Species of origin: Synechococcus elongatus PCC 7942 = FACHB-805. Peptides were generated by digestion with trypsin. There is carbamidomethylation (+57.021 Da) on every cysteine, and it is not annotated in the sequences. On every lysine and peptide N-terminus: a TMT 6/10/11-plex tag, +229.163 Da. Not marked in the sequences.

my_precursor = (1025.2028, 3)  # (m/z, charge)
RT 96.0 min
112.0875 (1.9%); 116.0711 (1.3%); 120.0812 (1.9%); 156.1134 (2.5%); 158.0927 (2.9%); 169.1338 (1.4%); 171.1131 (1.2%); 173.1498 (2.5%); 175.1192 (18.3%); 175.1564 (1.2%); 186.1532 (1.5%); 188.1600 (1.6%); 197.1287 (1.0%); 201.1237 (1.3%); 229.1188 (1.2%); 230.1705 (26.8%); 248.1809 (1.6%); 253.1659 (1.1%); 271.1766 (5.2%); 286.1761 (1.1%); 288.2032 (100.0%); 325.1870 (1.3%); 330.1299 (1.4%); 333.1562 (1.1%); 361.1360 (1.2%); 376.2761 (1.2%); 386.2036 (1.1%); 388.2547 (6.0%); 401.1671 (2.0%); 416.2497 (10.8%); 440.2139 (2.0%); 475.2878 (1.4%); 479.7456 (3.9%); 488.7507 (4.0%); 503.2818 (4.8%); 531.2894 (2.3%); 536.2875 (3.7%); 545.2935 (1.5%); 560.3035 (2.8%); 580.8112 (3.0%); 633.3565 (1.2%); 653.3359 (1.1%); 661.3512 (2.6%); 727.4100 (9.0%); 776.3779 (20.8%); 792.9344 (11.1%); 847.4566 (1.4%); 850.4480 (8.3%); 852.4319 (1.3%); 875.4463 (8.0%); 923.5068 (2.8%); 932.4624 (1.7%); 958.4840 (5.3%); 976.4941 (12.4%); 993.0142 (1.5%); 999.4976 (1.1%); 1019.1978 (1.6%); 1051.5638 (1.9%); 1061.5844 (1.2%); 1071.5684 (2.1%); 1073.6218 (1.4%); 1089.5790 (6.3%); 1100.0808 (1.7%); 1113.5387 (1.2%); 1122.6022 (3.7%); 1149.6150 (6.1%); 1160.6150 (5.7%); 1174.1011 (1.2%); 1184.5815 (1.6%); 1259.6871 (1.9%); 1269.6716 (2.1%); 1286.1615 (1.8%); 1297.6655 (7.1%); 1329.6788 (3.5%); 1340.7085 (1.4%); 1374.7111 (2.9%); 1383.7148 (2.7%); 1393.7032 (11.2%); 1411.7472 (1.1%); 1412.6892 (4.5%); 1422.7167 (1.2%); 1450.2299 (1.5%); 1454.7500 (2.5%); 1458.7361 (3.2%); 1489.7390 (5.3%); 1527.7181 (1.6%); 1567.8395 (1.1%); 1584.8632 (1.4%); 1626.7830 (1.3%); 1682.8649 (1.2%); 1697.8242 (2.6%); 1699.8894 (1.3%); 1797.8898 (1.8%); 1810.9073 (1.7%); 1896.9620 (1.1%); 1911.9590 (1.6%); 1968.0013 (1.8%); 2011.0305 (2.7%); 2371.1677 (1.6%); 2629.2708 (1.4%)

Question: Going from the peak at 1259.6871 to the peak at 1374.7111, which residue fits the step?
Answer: For a gap of 115.0240, the match is aspartate (D), with residue mass 115.0269.

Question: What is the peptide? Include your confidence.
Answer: WSGTDVTIAVDDLANFAQGRPVGADLR (prob. 99%)

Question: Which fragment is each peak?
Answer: 112.0875 imm. R-NH3 | 120.0812 imm. F | 158.0927 y(1)-NH3+ | 169.1338 int. PV-CO | 171.1131 int. AV | 175.1192 y(1)+ | 197.1287 int. PV | 201.1237 int. VT | 229.1188 int. DL | 230.1705 intact tag | 271.1766 y(2)-NH3+ | 286.1761 int. TIA | 288.2032 y(2)+ | 325.1870 int. PVGA | 330.1299 int. VDD | 333.1562 int. ANF | 361.1360 int. SGTD | 386.2036 y(3)-NH3+ | 388.2547 a(1)+ | 401.1671 int. AVDD | 416.2497 b(1)+ | 440.2139 int. PVGAD | 475.2878 a(2)+ | 503.2818 b(2)+ | 531.2894 y(5)+ | 560.3035 b(3)+ | 633.3565 a(4)+ | 661.3512 b(4)+ | 727.4100 y(7)+ | 776.3779 b(5)+ | 792.9344 y(15)++ | 847.4566 a(6)+ | 850.4480 y(16)++ | 875.4463 b(6)+ | 923.5068 y(9)-NH3+ | 958.4840 b(7)-H2O+ | 976.4941 b(7)+ | 993.0142 y(19)++ | 1019.1978 precursor-H2O+++ | 1051.5638 y(10)-NH3+ | 1061.5844 a(8)+ | 1071.5684 b(8)-H2O+ | 1089.5790 b(8)+ | 1100.0808 y(21)++ | 1122.6022 y(11)-NH3+ | 1149.6150 y(22)++ | 1160.6150 b(9)+ | 1174.1011 b(20)++ | 1259.6871 b(10)+ | 1269.6716 y(12)-NH3+ | 1286.1615 y(25)++ | 1329.6788 y(26)++ | 1374.7111 b(11)+ | 1383.7148 y(13)-NH3+ | 1393.7032 b(25)++ | 1454.7500 y(14)-NH3+ | 1489.7390 b(12)+ | 1567.8395 y(15)-NH3+ | 1584.8632 y(15)+ | 1682.8649 y(16)-NH3+ | 1699.8894 y(16)+ | 1797.8898 y(17)-NH3+ | 1896.9620 y(18)-NH3+ | 1968.0013 y(19)-NH3+

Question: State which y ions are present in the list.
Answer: y1, y2, y5, y7, y15, y16, y19, y21, y22, y25 and y26.

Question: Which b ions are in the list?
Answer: b1, b2, b3, b4, b5, b6, b7, b8, b9, b10, b11, b12, b20 and b25.

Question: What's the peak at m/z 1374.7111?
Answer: The ion b(11)+ accounts for m/z 1374.7111: the first 11 residues (WSGTDVTIAVD), charge 1+.